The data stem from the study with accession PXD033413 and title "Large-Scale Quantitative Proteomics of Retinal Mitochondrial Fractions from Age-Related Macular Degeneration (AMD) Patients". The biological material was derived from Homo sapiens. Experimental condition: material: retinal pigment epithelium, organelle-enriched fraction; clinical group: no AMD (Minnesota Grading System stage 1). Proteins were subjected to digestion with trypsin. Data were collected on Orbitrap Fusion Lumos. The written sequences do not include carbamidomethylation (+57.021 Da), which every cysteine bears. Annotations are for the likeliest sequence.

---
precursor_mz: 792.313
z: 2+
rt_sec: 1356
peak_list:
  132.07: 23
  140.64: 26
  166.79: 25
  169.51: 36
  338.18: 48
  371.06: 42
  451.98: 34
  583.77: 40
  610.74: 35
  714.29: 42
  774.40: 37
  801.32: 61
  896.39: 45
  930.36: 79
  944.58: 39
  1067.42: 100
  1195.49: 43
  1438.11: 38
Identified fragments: y8 at 1067.42, y7 at 930.36, y6 at 801.32, y2 at 338.18, y9 at 1195.49, y5 at 714.29
Sequence: DAMAQHESSCEYR
Assignment confidence: 0.99
Modifications: only the fixed ones
Formula: C62H94N20O25S2
Monoisotopic mass: 1582.6140 Da
Matched intensity: 47%
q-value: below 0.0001
Source protein: 1-phosphatidylinositol 4,5-bisphosphate phosphodiesterase epsilon-1 (PLCE1, Q9P212)
Position in protein: 676-688
Organism: Homo sapiens
Residues whose order the peaks leave open: D1-A4, S9-E11, Y12-R13